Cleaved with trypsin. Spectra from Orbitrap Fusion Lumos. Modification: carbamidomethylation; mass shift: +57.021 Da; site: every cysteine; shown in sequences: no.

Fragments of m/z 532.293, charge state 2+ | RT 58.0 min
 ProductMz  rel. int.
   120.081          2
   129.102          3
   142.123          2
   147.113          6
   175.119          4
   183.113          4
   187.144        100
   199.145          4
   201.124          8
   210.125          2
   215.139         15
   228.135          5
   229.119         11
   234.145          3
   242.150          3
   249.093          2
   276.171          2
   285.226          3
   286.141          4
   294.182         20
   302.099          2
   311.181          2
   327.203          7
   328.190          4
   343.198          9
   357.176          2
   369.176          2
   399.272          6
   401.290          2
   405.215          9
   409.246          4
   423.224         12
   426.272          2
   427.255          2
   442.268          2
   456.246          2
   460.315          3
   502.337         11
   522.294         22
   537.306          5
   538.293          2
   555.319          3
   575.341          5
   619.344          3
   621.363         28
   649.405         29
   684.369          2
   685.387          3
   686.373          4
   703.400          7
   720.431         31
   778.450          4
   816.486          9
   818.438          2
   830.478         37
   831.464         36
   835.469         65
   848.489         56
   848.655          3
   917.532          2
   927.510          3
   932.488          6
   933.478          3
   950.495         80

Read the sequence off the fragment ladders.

The precursor has m/z 532.293 and charge 2+, which gives a neutral mass of 1062.571 Da.

Here is the y series, read from the C-terminus and starting from water plus a proton (19.018):
y1 175.119: +156.101 = R
y3 401.290: +226.171 = perhaps L/I + L/I
y4 502.337: +101.047 = T
y5 649.405: +147.068 = F
y6 778.450: +129.045 = E
y7 835.469: +57.019 = G
y8 950.495: +115.026 = D
Remainder from the last y ion to MH+: 113.08 = L/I

b ladder, starting at 1.007 for a proton, read from the N-terminus:
b2 229.119: +228.112 = a gap (could be D + L/I, or E + V, or M + P, in either order)
b3 286.141: +57.022 = G

From these steps alone: LDGEFT{226.171}R. Mass does not tell L from I, so L stands for either.

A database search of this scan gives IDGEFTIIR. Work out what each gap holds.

II accounts for the 226.171 gap (calc. 226.168).
The peptide's calculated mass is 1062.571 Da.

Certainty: very strong
Marked peaks:
  120.081 immonium F
  175.119 y1
  201.124 a2
  229.119 b2
  286.141 b3
  302.099 int DGE
  401.290 y3
  502.337 y4
  649.405 y5
  778.450 y6
  818.438 y7-NH3
  835.469 y7
  932.488 y8-H2O
  933.478 y8-NH3
  950.495 y8
Probably mixed in: TIQVVVEFK, charge 2, m/z 531.81; its peaks: y1 147.113, b2 215.139, y2 294.182, b3 343.198, y3 423.224, b4 442.268, y4 522.294, y5 621.363, y6 720.431, y7 848.489